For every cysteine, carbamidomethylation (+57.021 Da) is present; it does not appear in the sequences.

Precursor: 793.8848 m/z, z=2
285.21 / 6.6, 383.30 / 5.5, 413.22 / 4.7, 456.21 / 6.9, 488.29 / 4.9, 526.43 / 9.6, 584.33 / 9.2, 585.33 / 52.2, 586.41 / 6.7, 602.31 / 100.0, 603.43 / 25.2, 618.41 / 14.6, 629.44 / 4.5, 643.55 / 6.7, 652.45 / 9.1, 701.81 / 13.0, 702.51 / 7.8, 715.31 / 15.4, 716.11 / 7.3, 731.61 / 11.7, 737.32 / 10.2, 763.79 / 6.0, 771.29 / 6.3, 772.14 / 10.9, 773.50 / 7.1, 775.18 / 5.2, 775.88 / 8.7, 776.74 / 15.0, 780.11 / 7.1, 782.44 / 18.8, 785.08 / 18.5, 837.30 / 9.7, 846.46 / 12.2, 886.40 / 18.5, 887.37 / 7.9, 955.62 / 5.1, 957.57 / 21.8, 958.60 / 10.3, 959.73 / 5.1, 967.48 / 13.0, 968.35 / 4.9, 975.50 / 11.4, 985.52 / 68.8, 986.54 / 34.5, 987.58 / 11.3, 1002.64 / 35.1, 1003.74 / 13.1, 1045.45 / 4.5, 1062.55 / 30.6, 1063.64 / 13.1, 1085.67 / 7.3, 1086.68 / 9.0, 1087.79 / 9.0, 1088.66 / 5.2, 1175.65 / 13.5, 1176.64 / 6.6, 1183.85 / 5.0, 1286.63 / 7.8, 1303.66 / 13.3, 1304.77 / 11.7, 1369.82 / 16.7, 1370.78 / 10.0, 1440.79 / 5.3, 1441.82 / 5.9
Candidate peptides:
1. [-17.0265]-QRDSDTLSVPTGEAK, very high
PTMs: cyclisation to pyroglutamate on the N-terminus
Calculated monoisotopic mass: 1585.7584 Da
Precursor mass error: -2.1 ppm
Matched intensity: 56%
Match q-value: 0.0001
Observed mass: 1585.755 Da
Residues whose order the peaks leave open: Q1-D3, S4-D5, T6-S8, P10-T11, G12-E13
Peak assignments:
285.21 / 6.6 ?, 383.30 / 5.5 b3, 413.22 / 4.7 ?, 456.21 / 6.9 ?, 488.29 / 4.9 y5-NH3, 526.43 / 9.6 ?, 584.33 / 9.2 y6-H2O, 585.33 / 52.2 b5, 586.41 / 6.7 b5 isotope, 602.31 / 100.0 y6, 603.43 / 25.2 y6 isotope, 618.41 / 14.6 ?, 629.44 / 4.5 ?, 643.55 / 6.7 ?, 652.45 / 9.1 ?, 701.81 / 13.0 ?, 702.51 / 7.8 ?, 715.31 / 15.4 ?, 716.11 / 7.3 ?, 731.61 / 11.7 ?, 737.32 / 10.2 ?, 763.79 / 6.0 ?, 771.29 / 6.3 ?, 772.14 / 10.9 ?, 773.50 / 7.1 ?, 775.18 / 5.2 ?, 775.88 / 8.7 ?, 776.74 / 15.0 ?, 780.11 / 7.1 ?, 782.44 / 18.8 b7-NH3, 785.08 / 18.5 p-H2O²⁺, 837.30 / 9.7 ?, 846.46 / 12.2 ?, 886.40 / 18.5 b8, 887.37 / 7.9 b8 isotope, 955.62 / 5.1 ?, 957.57 / 21.8 a9, 958.60 / 10.3 ?, 959.73 / 5.1 ?, 967.48 / 13.0 b9-H2O, 968.35 / 4.9 b9-H2O isotope, 975.50 / 11.4 ?, 985.52 / 68.8 b9, 986.54 / 34.5 b9 isotope, 987.58 / 11.3 ?, 1002.64 / 35.1 y10, 1003.74 / 13.1 y10 isotope, 1045.45 / 4.5 ?, 1062.55 / 30.6 ?, 1063.64 / 13.1 ?, 1085.67 / 7.3 ?, 1086.68 / 9.0 ?, 1087.79 / 9.0 ?, 1088.66 / 5.2 ?, 1175.65 / 13.5 ?, 1176.64 / 6.6 ?, 1183.85 / 5.0 b11, 1286.63 / 7.8 ?, 1303.66 / 13.3 ?, 1304.77 / 11.7 ?, 1369.82 / 16.7 b13, 1370.78 / 10.0 b13 isotope, 1440.79 / 5.3 b14, 1441.82 / 5.9 b14 isotope

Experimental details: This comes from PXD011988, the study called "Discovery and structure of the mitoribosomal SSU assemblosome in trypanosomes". Taxon: Trypanosoma brucei brucei TREU927. The sample: strain: TREU927; material: affinity-purified mitoribosomal small subunit assembly intermediate. The protease used was trypsin. The mass spectrometer used for acquisition was LTQ Orbitrap Elite. The fragment scans are low resolution (about ±0.5 m/z).